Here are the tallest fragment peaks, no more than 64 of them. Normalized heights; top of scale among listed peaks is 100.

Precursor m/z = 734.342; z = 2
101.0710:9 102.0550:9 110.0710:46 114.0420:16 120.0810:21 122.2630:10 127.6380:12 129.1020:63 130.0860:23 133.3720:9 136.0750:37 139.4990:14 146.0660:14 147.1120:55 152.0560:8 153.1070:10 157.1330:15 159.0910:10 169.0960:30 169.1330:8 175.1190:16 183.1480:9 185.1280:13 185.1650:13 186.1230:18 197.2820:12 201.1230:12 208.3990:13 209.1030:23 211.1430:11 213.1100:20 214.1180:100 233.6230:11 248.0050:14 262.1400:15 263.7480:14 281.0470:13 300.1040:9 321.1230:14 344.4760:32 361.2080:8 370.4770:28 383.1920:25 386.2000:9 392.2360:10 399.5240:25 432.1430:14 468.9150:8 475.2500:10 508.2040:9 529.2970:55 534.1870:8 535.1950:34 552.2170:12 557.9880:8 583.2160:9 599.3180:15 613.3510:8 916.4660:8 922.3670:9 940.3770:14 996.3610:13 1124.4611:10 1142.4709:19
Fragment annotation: 147.1120 = y(1), 262.1400 = y(2), 361.2080 = y(3), 529.2970 = y(5), 214.1180 = b(3), 129.1020 = y(1)-H2O, 130.0860 = y(1)-NH3, 186.1230 = a(3), 383.1920 = PAVD internal, 136.0750 = imm. Y
Plausible peptides:
1) GGVIPGEYIPAVDK with an iron(III) ion in place of three protons (+52.911 Da) (unlocalised), 40%
Measured neutral mass: 1466.669 Da

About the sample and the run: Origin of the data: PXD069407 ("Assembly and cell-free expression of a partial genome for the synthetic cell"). Conditions of this sample: material: cell-free expression reaction (PURE system); time: 16 h at 37 °C; extract: tryptic digest. Protease: trypsin. Source instrument: Q Exactive.